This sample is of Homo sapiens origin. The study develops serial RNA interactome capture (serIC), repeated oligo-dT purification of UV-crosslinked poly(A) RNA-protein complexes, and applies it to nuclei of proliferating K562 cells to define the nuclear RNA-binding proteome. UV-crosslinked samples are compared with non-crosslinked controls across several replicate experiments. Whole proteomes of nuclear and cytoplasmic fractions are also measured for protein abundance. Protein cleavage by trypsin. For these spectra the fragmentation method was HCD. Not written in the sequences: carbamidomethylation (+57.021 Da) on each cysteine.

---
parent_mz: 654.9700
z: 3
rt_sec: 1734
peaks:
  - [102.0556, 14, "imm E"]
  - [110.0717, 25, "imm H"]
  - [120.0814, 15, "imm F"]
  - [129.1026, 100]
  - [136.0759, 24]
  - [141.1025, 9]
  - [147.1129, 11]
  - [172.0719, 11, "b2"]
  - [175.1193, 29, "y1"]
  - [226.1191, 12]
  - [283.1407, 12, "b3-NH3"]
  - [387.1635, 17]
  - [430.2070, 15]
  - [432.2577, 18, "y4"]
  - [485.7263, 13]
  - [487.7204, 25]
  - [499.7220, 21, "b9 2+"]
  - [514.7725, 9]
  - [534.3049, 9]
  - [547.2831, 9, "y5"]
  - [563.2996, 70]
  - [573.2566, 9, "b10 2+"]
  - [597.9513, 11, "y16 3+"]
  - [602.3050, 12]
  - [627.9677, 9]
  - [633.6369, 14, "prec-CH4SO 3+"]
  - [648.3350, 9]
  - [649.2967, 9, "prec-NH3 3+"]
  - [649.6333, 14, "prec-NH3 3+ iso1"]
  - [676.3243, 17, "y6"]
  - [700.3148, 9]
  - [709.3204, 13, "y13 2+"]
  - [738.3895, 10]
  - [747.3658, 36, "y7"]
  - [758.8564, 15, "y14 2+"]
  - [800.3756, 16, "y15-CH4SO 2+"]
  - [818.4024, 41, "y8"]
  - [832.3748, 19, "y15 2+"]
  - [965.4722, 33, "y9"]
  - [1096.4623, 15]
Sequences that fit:
1) GNKM(+15.99)VEEGHFAAEDVASR [99%]
Modified residues: oxidation on M4; Chemical formula: C81H127N25O30S; Precursor error: -1.0 ppm; Share of listed intensity explained: 52%; Protein: Spectrin alpha chain, erythrocytic 1 (SPTA1, P02549); Residues: 856-873; Protein's organism: Homo sapiens; Neutral mass: 1961.888 Da